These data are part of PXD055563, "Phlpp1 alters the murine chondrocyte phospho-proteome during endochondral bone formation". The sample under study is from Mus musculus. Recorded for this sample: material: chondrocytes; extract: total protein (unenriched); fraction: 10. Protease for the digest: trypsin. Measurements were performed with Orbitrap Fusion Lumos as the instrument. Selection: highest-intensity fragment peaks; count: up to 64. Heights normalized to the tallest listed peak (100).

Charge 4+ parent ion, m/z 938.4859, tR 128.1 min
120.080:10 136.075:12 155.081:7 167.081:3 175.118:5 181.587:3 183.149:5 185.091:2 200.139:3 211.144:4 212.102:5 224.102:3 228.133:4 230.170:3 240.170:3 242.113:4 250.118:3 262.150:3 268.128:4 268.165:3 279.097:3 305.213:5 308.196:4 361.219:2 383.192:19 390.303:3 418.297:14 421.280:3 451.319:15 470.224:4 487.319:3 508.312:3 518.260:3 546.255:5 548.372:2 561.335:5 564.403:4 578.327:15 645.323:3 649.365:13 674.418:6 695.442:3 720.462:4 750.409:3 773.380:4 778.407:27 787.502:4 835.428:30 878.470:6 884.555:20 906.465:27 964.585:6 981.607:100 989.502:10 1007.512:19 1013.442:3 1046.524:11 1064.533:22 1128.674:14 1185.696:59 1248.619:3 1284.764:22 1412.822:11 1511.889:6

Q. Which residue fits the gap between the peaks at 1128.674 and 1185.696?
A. The gap amounts to 57.022; the matching residue is glycine (G) at residue mass 57.021.

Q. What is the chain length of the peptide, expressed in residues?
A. Residue count: 33.

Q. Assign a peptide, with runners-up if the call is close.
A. (+304.21)-LC(+57.02)AEGATGPSTEESPGIDYVQVGFPPLLSIVSR
How sure: 99%

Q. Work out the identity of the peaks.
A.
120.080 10 immonium F
136.075 12 immonium Y
155.081 7 int. GP
167.081 3 int. PS-H2O
175.118 5 y1+
181.587 3 ?
183.149 5 int. PL-CO
185.091 2 int. PS
200.139 3 int. VQ-CO
211.144 4 int. PL
212.102 5 ?
224.102 3 int. GPS-H2O
228.133 4 int. VQ
230.170 3 ?
240.170 3 ?
242.113 4 int. GPS
250.118 3 ?
262.150 3 y2+
268.128 4 ?
268.165 3 int. PGI
279.097 3 int. DY
305.213 5 tag ion
308.196 4 int. PPL
361.219 2 y3+
383.192 19 int. PGID
390.303 3 a1+
418.297 14 b1+
421.280 3 int. PPLL
451.319 15 ?
470.224 4 ?
487.319 3 ?
508.312 3 int. PPLLS
518.260 3 ?
546.255 5 int. PGIDY
548.372 2 ?
561.335 5 y5+
564.403 4 ?
578.327 15 b2+
645.323 3 int. PGIDYV
649.365 13 b3+
674.418 6 y6+
695.442 3 ?
720.462 4 ?
750.409 3 a4+
773.380 4 ?
778.407 27 b4+
787.502 4 y7+
835.428 30 b5+
878.470 6 a6+
884.555 20 y8+
906.465 27 b6+
964.585 6 y9-NH3+
981.607 100 y9+
989.502 10 b7-H2O+
1007.512 19 b7+
1013.442 3 ?
1046.524 11 b8-H2O+
1064.533 22 b8+
1128.674 14 y10+
1185.696 59 y11+
1248.619 3 b10+
1284.764 22 y12+
1412.822 11 y13+
1511.889 6 y14+

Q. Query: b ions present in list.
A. b1, b2, b3, b4, b5, b6, b7, b8 and b10.